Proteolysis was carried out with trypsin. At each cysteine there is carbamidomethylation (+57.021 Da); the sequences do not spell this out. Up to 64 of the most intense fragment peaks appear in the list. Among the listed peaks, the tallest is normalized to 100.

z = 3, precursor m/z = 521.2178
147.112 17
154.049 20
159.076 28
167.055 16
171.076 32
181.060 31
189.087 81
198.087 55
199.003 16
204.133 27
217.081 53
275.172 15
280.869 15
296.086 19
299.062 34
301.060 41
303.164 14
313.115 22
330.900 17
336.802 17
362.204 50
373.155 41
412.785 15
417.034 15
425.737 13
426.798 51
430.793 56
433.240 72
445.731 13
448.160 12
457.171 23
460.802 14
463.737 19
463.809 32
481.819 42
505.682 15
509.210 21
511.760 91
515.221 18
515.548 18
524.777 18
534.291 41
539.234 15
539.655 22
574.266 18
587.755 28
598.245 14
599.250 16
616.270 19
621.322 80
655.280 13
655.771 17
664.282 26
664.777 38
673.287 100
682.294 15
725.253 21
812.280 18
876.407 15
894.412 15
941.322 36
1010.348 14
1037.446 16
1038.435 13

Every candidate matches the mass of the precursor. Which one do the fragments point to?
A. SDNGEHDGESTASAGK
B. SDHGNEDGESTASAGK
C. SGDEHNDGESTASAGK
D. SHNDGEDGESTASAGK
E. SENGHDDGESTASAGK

E, namely SENGHDDGESTASAGK. Count of matched b and y ions: 9 for A, 9 for B, 9 for C, 9 for D and 14 for E.

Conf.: 0.99
Peak identities: 147.112 -> y1; 159.076 -> int(AS); 189.087 -> a2; 204.133 -> y2; 217.081 -> b2; 275.172 -> y3; 313.115 -> b3-H2O; 362.204 -> y4; 433.240 -> y5; 505.682 -> b10-H2O++; 515.221 -> parent-H2O+++; 515.548 -> parent-NH3+++; 534.291 -> y6; 587.755 -> y12++; 616.270 -> y13++; 621.322 -> y7; 664.282 -> y14-H2O++; 664.777 -> y14-NH3++; 673.287 -> y14++; 812.280 -> b8; 941.322 -> b9; 1010.348 -> b10-H2O; 1037.446 -> y11